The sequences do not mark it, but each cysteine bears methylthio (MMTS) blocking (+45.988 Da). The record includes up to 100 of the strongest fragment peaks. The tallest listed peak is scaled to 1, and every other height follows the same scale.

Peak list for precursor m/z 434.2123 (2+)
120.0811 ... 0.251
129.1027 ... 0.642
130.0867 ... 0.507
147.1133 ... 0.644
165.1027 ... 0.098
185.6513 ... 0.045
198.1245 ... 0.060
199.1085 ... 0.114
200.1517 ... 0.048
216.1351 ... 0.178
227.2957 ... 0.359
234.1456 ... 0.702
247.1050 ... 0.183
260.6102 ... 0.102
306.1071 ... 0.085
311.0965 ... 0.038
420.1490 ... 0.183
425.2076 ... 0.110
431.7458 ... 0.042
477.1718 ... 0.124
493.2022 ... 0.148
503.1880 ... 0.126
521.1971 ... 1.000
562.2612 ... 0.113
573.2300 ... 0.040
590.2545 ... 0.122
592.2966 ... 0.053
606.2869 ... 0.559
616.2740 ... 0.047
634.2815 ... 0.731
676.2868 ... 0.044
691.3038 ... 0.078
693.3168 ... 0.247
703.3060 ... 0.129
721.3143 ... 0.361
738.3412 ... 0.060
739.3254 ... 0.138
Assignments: 147.1133 [y1 +K], 234.1456 [y2 +S], 306.1071 [b2 +RC], 420.1490 [b3 +N], 521.1971 [b4 +T], 634.2815 [b5 +L], 721.3143 [b6 +S], 129.1027 [y1-H2O], 130.0867 [y1-NH3], 216.1351 [y2-H2O], 503.1880 [b4-H2O], 616.2740 [b5-H2O], 703.3060 [b6-H2O], 493.2022 [a4], 606.2869 [a5], 693.3168 [a6], 425.2076 [precursor-H2O++]
Assignment: RCNTLSK
How sure: strong
Mods: only the fixed ones; Molecular formula: C33H62N12O11S2; Precursor mass error: -0.2 ppm; Precursor neutral mass: 866.410 Da; Order not shown by the fragments: R1-C2

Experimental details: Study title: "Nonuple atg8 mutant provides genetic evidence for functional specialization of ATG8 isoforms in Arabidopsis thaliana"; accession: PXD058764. organism=Arabidopsis thaliana. Conditions of this sample: strain: Col-0; material: seedlings, 7-day-old; extract: streptavidin pull-down of biotinylated proteins, on-bead trypsin digest. Proteolytic enzyme: trypsin. Instrument: Orbitrap Exploris 480, HCD.